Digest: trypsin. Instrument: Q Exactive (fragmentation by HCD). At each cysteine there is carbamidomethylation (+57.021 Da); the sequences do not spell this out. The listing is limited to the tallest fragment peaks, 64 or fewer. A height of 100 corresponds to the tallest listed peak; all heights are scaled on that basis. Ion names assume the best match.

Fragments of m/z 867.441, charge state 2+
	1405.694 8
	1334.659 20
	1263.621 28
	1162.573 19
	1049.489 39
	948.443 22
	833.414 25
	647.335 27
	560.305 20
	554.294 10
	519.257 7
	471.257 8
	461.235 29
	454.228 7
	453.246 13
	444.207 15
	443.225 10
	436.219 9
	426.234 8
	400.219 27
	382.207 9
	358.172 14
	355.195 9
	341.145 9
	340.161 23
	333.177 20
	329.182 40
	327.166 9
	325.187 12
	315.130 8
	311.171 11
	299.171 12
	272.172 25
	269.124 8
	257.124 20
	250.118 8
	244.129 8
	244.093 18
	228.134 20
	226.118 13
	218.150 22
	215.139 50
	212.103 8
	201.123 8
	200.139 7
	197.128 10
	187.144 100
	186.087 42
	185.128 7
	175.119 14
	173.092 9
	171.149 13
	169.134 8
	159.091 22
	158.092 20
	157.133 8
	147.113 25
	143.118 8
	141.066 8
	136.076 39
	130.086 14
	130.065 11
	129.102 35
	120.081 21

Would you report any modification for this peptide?
No.

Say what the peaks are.
a2 at 187.14; b2 at 215.14; int(NA) at 186.09; b3 at 329.18; y9 at 1049.49; y1-H2O at 129.10; y4 at 461.24; y11 at 1263.62; b4 at 400.22; y6 at 647.34; y1 at 147.11; y7 at 833.41; imm(W) at 159.09; y8 at 948.44; y2 at 218.15; int(LN) at 228.13; y12 at 1334.66; y3 at 333.18; y5 at 560.31; int(NAA) at 257.12; int(NA-CO) at 158.09; y10 at 1162.57; int(QD) at 244.09; y4-NH3 at 444.21; int(NAAT) at 358.17; y1-NH3 at 130.09; b5-H2O at 453.25; int(AAT-H2O) at 226.12; int(LNA) at 299.17; b3-H2O at 311.17; b6-H2O at 554.29; y4-H2O at 443.23; b2-H2O at 197.13; b4-H2O at 382.21; int(AT) at 173.09; y2-NH3 at 201.12; int(AAT) at 244.13; b5 at 471.26; y13 at 1405.69; int(QDA) at 315.13; b5-NH3 at 454.23; y2-H2O at 200.14

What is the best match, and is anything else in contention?
TLNAATLTDWSVQDAK
How sure: secure
Alternatives: none in contention

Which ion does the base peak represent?
It is a2 at m/z 187.144: the first 2 residues (TL), charge 1+, minus CO.

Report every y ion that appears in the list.
y1, y2, y3, y4, y5, y6, y7, y8, y9, y10, y11, y12 and y13.

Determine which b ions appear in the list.
b2, b3, b4 and b5.